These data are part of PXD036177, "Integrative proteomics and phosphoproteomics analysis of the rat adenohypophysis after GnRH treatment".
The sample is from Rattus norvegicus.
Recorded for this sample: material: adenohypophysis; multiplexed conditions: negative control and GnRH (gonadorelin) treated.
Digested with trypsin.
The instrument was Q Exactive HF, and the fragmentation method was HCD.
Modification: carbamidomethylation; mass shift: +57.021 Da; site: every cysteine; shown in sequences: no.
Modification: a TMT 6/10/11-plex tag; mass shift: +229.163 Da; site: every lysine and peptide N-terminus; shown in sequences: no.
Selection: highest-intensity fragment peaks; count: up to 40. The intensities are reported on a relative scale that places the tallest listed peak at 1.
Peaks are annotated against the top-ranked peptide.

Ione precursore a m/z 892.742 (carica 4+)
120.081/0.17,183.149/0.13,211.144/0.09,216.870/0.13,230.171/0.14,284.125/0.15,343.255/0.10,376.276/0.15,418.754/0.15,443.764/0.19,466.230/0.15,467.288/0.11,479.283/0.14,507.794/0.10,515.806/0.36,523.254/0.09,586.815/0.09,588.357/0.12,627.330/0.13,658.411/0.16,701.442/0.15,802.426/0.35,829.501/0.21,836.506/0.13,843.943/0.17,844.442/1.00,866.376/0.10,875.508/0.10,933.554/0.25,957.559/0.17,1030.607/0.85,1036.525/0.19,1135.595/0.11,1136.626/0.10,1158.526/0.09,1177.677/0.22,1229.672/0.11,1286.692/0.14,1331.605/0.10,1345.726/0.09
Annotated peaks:
836.51: y8
418.75: y8 2+
933.55: y9 +P
1030.61: y10 +P
515.81: y10 2+
1177.68: y11 +F
588.36: b4
701.44: b5 +L
829.50: b6 +Q
957.56: b8 +GA
1229.67: b12
1286.69: b13 +G
183.15: int. LP-CO
211.14: int. LP
284.13: int. PGE
523.25: int. PGEPAA
120.08: immonium F
230.17: intact tag
Candidates, best first: {"SLSALQGAGGSAGPSVLPGEPAASVFPPPPGPLLSR": "90%"}
Modifications: only the fixed ones
Formula: C158[13C]4H260N41[15N]O48
Calculated monoisotopic mass: 3566.9300 Da
Share of listed intensity explained: 48%
Bonds covered: 10 of 35
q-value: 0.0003
Source protein: Neuronal pentraxin receptor (Nptxr, O35764)
Neutral mass: 3566.939 Da
Stretches of unproven order: S1-A4, G7-A8, G9-A12, P14-V25, P29-R36